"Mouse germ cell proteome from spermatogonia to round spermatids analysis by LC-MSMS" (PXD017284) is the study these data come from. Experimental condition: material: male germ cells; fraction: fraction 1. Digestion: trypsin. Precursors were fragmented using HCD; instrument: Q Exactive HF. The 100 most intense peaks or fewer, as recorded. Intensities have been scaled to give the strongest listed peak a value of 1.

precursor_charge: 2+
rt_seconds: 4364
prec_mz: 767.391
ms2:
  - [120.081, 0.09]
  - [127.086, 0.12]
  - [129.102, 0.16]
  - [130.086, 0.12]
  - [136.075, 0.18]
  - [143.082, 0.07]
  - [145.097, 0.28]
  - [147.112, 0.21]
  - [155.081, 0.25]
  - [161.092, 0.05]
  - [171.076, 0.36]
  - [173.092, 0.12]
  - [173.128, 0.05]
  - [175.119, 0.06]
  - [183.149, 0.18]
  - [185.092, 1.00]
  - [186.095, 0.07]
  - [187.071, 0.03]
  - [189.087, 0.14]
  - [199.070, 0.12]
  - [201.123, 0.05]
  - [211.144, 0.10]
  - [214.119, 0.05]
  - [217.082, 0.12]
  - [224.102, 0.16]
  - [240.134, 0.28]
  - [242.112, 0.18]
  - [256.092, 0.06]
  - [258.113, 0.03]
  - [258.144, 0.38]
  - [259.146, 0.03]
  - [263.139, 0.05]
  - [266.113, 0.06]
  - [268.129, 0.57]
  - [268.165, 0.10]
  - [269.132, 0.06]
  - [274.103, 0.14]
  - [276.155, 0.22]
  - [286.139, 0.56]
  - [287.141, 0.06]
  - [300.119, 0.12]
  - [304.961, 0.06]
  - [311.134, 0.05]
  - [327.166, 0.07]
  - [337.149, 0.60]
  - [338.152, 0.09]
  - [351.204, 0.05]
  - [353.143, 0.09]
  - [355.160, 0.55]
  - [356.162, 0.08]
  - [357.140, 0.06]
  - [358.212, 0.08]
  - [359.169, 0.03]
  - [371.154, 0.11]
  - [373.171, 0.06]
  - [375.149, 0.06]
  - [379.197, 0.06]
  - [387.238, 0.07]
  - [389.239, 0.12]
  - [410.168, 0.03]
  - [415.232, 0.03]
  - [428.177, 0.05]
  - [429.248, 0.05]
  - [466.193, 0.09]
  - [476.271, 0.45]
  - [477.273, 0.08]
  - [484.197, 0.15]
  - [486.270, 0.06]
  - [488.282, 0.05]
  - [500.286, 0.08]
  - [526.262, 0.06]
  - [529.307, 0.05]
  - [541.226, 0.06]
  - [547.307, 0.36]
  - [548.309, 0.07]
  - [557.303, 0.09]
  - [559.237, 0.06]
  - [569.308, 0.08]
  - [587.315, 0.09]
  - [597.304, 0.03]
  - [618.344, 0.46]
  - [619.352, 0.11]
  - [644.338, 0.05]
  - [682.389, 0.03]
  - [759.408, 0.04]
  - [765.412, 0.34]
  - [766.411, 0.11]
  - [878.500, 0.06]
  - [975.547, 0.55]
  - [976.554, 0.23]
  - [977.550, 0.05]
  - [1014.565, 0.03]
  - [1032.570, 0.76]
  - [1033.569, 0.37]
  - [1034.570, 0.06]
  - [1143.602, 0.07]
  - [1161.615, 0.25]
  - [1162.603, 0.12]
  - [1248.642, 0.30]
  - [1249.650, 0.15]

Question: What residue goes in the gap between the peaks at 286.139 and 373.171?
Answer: The interval measures 87.032 and matches serine (S), residue mass 87.032.

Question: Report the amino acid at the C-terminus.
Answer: That is lysine (K).

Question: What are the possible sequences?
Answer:
  (ac)-AATSEGPLFAASIEK (prob. 99%)

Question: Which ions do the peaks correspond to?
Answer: 120.08 (imm F), 127.09 (int. GP-CO), 129.10 (y1-H2O), 130.09 (y1-NH3), 143.08 (int. AA), 145.10 (int. AT-CO), 147.11 (y1), 155.08 (int. GP), 161.09 (int. TS-CO), 171.08 (int. TS-H2O), 173.09 (int. AT), 173.13 (int. SI-CO), 183.15 (int. PL-CO), 185.09 (b2), 186.10 (b2 13C), 187.07 (int. EG), 189.09 (int. TS), 199.07 (int. SE-H2O), 201.12 (int. SI), 211.14 (int. PL), 217.08 (int. SE), 256.09 (int. SEG-H2O), 258.14 (a3), 259.15 (a3 13C), 268.13 (b3-H2O), 268.17 (int. GPL), 269.13 (b3-H2O 13C), 274.10 (int. SEG), 276.16 (y2), 286.14 (b3), 287.14 (b3 13C), 355.16 (b4-H2O), 356.16 (b4-H2O 13C), 358.21 (int. PLF), 371.15 (int. SEGP), 373.17 (b4), 375.15 (int. TSEG), 389.24 (y3), 415.23 (int. GPLF), 429.25 (int. PLFA), 476.27 (y4), 477.27 (y4 13C), 484.20 (b5-H2O), 488.28 (y9 2+), 500.29 (int. PLFAA), 541.23 (b6-H2O), 547.31 (y5), 548.31 (y5 13C), 559.24 (b6), 587.32 (int. PLFAAS), 618.34 (y6), 619.35 (y6 13C), 765.41 (y7), 766.41 (y7 13C), 878.50 (y8), 975.55 (y9), 976.55 (y9 13C), 977.55 (y9 13C2), 1014.57 (y10-H2O), 1032.57 (y10), 1033.57 (y10 13C), 1034.57 (y10 13C2), 1143.60 (y11-H2O), 1161.62 (y11), 1248.64 (y12), 1249.65 (y12 13C)

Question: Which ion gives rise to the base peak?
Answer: The peak at m/z 185.092 belongs to b2, i.e. the first 2 residues (AA), charge 1+.